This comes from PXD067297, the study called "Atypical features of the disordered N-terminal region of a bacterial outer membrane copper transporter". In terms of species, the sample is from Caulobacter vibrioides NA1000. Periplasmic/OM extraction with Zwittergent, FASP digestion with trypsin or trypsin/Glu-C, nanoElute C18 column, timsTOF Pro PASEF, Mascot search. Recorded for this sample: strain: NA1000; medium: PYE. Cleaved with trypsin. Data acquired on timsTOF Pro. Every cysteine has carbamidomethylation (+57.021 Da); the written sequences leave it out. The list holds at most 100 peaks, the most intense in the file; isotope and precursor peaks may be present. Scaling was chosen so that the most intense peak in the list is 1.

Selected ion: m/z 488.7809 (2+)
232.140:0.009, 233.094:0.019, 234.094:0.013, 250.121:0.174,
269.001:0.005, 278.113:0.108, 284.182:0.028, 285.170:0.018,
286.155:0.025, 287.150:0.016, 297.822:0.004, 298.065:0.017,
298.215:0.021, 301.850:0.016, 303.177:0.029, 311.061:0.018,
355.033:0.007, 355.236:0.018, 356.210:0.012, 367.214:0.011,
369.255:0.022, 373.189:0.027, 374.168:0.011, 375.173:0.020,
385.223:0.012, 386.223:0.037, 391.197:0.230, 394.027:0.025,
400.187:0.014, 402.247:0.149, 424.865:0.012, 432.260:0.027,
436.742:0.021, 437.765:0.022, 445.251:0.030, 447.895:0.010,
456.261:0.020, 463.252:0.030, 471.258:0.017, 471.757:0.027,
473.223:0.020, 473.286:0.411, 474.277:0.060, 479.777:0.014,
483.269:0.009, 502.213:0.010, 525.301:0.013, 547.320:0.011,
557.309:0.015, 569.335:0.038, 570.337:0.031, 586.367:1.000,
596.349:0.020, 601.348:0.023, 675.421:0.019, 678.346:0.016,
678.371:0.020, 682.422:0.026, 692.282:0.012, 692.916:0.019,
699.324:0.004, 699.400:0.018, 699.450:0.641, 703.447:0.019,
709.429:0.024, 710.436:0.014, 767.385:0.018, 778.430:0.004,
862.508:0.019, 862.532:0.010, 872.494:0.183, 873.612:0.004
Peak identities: [(232.140, "y2 +GR"), (303.177, "y3 +A"), (402.247, "y4 +V"), (473.286, "y5 +A"), (586.367, "y6 +L"), (699.450, "y7 +I"), (862.508, "y8 +Y"), (278.113, "b2 +NY"), (391.197, "b3 +I"), (385.223, "y4-NH3"), (569.335, "y6-NH3"), (285.170, "y6-NH3^2"), (682.422, "y7-NH3"), (373.189, "b3-H2O"), (374.168, "b3-NH3"), (557.309, "b5-H2O"), (250.121, "a2"), (479.777, "precursor-H2O^2"), (355.236, "internal-LAVA")]
Likeliest peptide: NYILAVAGR
Certainty: 0.99
Elemental formula: C44H73N13O12
Calculated monoisotopic mass: 975.5502 Da
Intensity explained: 72%
Cleavages seen: 7 of 8
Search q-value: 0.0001
Taxon: Caulobacter vibrioides
Stretches of unproven order: G8-R9